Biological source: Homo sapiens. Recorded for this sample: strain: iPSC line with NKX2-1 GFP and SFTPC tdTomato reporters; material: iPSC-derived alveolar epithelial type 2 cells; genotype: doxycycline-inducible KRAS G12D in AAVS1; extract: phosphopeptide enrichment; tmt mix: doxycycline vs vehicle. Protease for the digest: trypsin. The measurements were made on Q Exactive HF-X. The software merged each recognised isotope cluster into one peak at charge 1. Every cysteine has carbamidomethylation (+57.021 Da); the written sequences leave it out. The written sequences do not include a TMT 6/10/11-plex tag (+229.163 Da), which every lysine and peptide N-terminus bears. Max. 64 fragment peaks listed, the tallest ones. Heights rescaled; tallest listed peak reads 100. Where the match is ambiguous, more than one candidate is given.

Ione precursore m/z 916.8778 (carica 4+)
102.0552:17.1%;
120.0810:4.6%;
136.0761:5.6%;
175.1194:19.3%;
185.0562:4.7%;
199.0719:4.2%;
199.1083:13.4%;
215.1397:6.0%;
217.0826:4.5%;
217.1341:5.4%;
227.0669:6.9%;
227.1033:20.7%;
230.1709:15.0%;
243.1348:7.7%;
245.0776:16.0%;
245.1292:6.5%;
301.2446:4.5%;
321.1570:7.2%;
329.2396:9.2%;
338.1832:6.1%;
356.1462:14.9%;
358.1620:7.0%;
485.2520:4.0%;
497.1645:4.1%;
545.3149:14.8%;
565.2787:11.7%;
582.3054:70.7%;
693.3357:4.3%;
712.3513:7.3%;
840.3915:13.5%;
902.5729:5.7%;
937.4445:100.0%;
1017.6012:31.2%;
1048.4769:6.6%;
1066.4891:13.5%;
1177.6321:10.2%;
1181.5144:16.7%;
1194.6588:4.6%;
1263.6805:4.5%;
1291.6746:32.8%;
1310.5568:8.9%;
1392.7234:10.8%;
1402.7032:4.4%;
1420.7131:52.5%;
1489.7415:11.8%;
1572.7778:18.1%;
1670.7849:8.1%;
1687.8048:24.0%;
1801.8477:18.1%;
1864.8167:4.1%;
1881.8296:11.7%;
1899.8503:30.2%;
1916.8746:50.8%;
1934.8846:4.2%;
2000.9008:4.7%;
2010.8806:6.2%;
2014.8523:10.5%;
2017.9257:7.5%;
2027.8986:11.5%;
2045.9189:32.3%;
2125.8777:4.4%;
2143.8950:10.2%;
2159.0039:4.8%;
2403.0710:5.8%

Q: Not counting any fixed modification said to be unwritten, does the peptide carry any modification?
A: Yes, it has phosphorylation on S9 and phosphorylation on T10.

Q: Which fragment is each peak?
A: y7 = 937.4445, y4 = 582.3054, b8 = 1420.7131, b7 = 1291.6746, b5 = 1017.6012, internal-EP = 227.1033, y1 = 175.1194, immonium E = 102.0552, y9 = 1181.5144, internal-DE = 245.0776, cleaved tag = 230.1709, internal-EPE = 356.1462, b3 = 545.3149, y6 = 840.3915, y8 = 1066.4891, internal-EP-CO = 199.1083, b9-H3PO4 = 1489.7415, y4-NH3 = 565.2787, a8 = 1392.7234, b13-H3PO4 = 2014.8523, b6 = 1177.6321, b14-H3PO4 = 2143.8950, b1 = 329.2396, y10 = 1310.5568, internal-EL = 243.1348, y2-NH3 = 321.1570, internal-DEL = 358.1620, internal-DE-H2O = 227.0669, y8-H2O = 1048.4769, internal-PF = 245.1292, y2 = 338.1832, internal-EL-CO = 215.1397, b4 = 902.5729, immonium Y = 136.0761, internal-PF-CO = 217.1341, immonium F = 120.0810, internal-TD = 217.0826, a7 = 1263.6805, a1 = 301.2446, b8-H2O = 1402.7032, y5-H2O = 693.3357, internal-TD-H2O = 199.0719, y3 = 485.2520

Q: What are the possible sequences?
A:
#1 VTDKDCNES[Phospho]T[Phospho]DNDELEDEPEEPFYR (near certain)

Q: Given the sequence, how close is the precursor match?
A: By calculation the m/z is 916.8795, which means an error of -1.9 ppm.

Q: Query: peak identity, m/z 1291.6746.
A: That's b7 at m/z 1291.6746, in other words the first 7 residues (VTDKDCN), charge 1+.